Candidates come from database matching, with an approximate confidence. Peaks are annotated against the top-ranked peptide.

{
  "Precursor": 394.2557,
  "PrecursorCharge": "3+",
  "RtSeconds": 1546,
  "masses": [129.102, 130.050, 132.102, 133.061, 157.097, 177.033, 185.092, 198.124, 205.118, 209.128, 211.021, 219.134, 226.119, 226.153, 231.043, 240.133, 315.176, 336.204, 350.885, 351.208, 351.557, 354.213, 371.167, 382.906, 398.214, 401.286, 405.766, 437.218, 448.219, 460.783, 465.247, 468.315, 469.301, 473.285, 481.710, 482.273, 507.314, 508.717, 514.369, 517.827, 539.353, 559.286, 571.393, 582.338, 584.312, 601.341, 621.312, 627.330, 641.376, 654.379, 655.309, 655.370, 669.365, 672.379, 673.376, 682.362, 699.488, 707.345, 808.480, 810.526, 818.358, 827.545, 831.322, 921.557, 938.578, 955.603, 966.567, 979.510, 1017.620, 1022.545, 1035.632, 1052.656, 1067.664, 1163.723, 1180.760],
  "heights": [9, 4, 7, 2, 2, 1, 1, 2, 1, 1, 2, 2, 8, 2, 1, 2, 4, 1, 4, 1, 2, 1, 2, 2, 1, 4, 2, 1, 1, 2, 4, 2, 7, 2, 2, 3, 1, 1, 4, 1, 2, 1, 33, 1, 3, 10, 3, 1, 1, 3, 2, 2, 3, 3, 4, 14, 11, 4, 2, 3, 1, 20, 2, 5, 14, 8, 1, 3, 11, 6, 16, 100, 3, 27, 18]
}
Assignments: y1 132.102 | int(PQ-CO) 198.124 | b2-NH3 209.128 | int(PQ) 226.119 | b2 226.153 | b3-H2O 336.204 | y9 3+ 351.557 | b3 354.213 | y3 401.286 | y7-NH3 2+ 405.766 | b4-NH3 465.247 | b4 482.273 | y4 514.369 | y5 571.393 | y6 699.488 | y7-NH3 810.526 | y7 827.545 | y8-NH3 938.578 | y8 955.603 | y9-NH3 1035.632 | y9 1052.656
Proposed peptide: KPQQKGLRLL, near certain, 99%
Error: +0.1 ppm
Cleavages seen: 8 of 9
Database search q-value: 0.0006
Protein's organism: Homo sapiens
Precursor neutral mass: 1179.745 Da

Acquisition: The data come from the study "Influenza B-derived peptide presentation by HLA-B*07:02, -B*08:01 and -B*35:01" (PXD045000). The sample was taken from Homo sapiens. Experimental condition: strain: C1R.B*07:02; material: B-lymphoblastoid cells; genotype: transfected with HLA-B*07:02; treatment: uninfected; extract: HLA class I peptides immunopurified with W6/32 antibody; fraction: pool 8. Data were acquired on peptides that had not been treated with a protease. Acquisition was done on Q Exactive.